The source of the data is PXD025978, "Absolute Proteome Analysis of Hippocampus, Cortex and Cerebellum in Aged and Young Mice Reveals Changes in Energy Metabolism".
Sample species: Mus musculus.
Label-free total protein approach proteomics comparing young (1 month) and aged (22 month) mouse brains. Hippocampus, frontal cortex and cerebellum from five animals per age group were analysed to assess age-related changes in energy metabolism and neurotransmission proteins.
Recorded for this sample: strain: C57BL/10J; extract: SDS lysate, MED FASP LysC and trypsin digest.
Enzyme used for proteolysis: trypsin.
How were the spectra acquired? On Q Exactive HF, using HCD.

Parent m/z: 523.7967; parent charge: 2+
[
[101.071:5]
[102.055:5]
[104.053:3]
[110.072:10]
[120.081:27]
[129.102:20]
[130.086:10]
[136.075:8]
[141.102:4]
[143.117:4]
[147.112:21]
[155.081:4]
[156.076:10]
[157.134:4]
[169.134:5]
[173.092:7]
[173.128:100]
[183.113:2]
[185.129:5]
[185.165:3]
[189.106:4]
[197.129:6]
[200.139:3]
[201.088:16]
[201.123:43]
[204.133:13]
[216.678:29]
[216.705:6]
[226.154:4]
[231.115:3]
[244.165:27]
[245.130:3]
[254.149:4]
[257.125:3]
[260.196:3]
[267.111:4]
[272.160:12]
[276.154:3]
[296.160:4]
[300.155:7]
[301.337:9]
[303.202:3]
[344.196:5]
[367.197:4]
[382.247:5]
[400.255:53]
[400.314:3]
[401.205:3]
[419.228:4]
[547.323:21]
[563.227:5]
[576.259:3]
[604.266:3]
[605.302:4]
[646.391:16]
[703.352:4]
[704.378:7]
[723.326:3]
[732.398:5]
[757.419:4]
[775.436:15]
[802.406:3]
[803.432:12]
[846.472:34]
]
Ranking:
1. SLAEVFPVGK (99%)
Elemental formula: C49H79N11O14 | Backbone bonds with an ion: 8 of 9 | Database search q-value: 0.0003 | Measured neutral mass: 1045.579 Da | Cleavage: one end was not made by the enzyme
Fragment annotation:
- y1, 147.112
- y2, 204.133
- y3, 303.202
- y4, 400.255
- y5, 547.323
- y6, 646.391
- y7, 775.436
- y8, 846.472
- b2, 201.123
- b3, 272.160
- b4, 401.205
- y1-H2O, 129.102
- y1-NH3, 130.086
- y4-H2O, 382.247
- y7-H2O, 757.419
- b2-H2O, 183.113
- b3-H2O, 254.149
- a2, 173.128
- a3, 244.165
- int LA-CO, 157.134
- int PV-CO, 169.134
- int AE-CO, 173.092
- int LA, 185.129
- int PV, 197.129
- int AE, 201.088
- int FP, 245.130
- int AEV, 300.155
- int VFP, 344.196
- immonium E, 102.055
- immonium F, 120.081